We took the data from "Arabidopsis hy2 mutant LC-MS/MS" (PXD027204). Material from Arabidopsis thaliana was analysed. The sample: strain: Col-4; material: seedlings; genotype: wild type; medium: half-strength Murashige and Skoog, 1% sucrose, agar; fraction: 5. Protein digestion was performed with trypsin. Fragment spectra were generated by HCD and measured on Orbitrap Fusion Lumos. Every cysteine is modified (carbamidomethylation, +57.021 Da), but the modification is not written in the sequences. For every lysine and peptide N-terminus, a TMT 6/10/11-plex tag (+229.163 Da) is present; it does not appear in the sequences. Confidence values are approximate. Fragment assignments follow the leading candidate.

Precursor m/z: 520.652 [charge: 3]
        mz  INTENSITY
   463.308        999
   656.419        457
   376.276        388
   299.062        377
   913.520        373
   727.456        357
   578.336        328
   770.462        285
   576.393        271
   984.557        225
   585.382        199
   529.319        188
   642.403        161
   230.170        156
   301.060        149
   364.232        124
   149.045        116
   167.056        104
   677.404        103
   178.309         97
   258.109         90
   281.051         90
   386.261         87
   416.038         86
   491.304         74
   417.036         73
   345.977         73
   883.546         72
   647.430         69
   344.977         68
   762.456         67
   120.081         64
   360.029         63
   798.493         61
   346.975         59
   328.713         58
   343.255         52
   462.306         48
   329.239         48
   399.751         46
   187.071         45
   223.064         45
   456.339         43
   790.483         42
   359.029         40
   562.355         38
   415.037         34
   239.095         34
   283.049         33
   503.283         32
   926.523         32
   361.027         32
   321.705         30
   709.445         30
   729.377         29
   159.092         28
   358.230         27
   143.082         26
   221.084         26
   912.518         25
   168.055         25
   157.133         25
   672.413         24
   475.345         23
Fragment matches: 376.276 is y1 +K | 463.308 is y2 +S | 576.393 is y3 +I | 647.430 is y4 +A | 762.456 is y5 +D | 343.255 is b1 +L | 456.339 is b2 +L | 585.382 is b3 +E | 656.419 is b4 +A | 727.456 is b5 +A | 798.493 is b6 +A | 913.520 is b7 +D | 984.557 is b8 +A | 709.445 is b5-H2O | 143.082 is int. AA | 187.071 is int. AD | 258.109 is int. AAD | 230.170 is whole tag
Possible peptides: {"LLEAAADAISK": 0.99}
Modified residues: only the fixed ones | Monoisotopic mass: 1558.9336 Da | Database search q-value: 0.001 | Measured neutral mass: 1558.934 Da | Residues the ladder does not order: none